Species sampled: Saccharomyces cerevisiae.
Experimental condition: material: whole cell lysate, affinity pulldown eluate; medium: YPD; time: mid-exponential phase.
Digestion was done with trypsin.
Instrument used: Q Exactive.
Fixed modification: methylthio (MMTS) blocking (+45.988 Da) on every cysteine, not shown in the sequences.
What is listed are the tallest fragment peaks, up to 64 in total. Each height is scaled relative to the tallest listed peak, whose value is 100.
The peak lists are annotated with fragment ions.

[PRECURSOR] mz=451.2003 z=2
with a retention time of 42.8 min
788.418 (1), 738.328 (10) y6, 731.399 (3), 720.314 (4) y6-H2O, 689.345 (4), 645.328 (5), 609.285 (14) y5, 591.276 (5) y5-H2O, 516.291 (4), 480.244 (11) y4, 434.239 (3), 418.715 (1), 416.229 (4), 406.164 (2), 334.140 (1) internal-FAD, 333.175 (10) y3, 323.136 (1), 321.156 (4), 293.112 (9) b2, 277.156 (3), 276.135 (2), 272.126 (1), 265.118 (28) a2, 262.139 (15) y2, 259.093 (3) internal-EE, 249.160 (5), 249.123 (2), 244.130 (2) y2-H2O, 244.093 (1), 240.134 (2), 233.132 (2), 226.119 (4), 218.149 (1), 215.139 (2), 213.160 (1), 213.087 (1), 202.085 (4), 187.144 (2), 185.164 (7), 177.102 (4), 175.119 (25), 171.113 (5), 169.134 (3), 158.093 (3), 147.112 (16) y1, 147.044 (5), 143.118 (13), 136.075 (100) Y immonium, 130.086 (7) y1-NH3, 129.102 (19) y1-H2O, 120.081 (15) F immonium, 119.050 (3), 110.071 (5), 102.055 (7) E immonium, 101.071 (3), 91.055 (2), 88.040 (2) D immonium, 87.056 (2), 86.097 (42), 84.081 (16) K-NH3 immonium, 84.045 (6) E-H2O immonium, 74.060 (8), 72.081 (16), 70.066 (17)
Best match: YEEFADK (near certain, 99%)
Modifications: none | Precursor mass error: -0.5 ppm | Share of listed intensity explained: 57% | Backbone bonds with an ion: 6 of 6 | Species: Saccharomyces cerevisiae | Precursor neutral mass: 900.386 Da